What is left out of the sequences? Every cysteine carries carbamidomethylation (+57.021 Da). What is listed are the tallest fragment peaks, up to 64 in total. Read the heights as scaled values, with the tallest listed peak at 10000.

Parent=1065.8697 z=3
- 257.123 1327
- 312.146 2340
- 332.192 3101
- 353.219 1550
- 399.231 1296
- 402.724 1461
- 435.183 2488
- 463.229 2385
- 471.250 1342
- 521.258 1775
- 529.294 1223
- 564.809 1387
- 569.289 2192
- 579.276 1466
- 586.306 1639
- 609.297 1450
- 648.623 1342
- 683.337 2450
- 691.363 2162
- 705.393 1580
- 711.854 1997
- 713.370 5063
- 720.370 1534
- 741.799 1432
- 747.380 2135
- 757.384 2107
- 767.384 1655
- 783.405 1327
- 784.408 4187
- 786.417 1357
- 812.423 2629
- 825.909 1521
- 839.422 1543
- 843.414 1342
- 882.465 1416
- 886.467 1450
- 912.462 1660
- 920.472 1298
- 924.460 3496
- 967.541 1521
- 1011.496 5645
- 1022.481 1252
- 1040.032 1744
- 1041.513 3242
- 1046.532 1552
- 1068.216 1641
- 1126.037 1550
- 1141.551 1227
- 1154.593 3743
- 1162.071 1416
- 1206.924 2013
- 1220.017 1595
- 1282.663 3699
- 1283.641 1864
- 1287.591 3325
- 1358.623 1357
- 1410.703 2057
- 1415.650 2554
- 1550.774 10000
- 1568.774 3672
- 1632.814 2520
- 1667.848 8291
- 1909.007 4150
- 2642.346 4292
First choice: RLEQWAQELQQTGVLGAFESSFLNMQGK - near certain
Molecular formula: C141H219N39O44S; Monoisotopic mass: 3194.5819 Da; Bond coverage: 17 of 27; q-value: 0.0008; Source protein: Laminin subunit beta-2 (Lamb2, Q61292); Taxon: Mus musculus; Observed mass: 3194.587 Da; Residues the ladder does not order: R1-E3, Q4-W5, T12-G13, F18-E19, S21-N24, Q26-K28
Interpreted peaks:
m/z 257.123: internal QQ
m/z 332.192: y3
m/z 399.231: b3
m/z 463.229: y4
m/z 521.258: b8++
m/z 569.289: b9-NH3++
m/z 713.370: b5
m/z 747.380: b12-H2O++
m/z 767.384: b6-NH3
m/z 784.408: b6
m/z 825.909: b14-NH3++
m/z 882.465: b15-NH3++
m/z 912.462: b7
m/z 924.460: y8
m/z 1011.496: y9
m/z 1041.513: b8
m/z 1154.593: b9
m/z 1282.663: b10
m/z 1287.591: y11
m/z 1358.623: y12
m/z 1410.703: b11
m/z 1415.650: y13
m/z 1550.774: b13-H2O
m/z 1568.774: b13
m/z 1667.848: b14
m/z 1909.007: b17

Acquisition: Organism: Mus musculus. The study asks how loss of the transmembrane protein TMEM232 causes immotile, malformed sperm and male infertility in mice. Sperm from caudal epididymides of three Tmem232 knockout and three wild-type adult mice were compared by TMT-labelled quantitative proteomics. The proteins had been digested by trypsin. The mass spectrometer used for acquisition was timsTOF Pro. Processing: isotope clusters collapsed and converted to charge 1; other peaks left as measured.